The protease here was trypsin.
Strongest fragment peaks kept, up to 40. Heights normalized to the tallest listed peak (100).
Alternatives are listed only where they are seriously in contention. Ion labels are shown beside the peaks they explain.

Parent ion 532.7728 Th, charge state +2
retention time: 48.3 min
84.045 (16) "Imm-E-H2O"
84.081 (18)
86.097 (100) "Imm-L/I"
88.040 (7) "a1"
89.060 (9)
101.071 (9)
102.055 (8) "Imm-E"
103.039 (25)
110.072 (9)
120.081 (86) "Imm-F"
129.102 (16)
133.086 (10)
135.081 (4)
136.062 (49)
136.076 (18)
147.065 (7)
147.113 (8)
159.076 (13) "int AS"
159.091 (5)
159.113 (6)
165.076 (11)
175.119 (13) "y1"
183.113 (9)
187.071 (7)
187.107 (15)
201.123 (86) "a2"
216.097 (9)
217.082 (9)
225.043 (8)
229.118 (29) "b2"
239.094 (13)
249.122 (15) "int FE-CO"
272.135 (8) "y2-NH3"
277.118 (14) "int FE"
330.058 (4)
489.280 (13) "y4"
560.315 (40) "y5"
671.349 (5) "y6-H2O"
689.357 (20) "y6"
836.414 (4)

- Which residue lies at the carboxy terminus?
  Residue: arginine (R).

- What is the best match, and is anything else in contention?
  1. DLFEASLNR (0.99)

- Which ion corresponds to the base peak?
  The m/z 86.097 peak is Imm-L/I, meaning the immonium ion of leucine or isoleucine.

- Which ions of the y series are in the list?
  y1, y4, y5 and y6.

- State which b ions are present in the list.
  b2.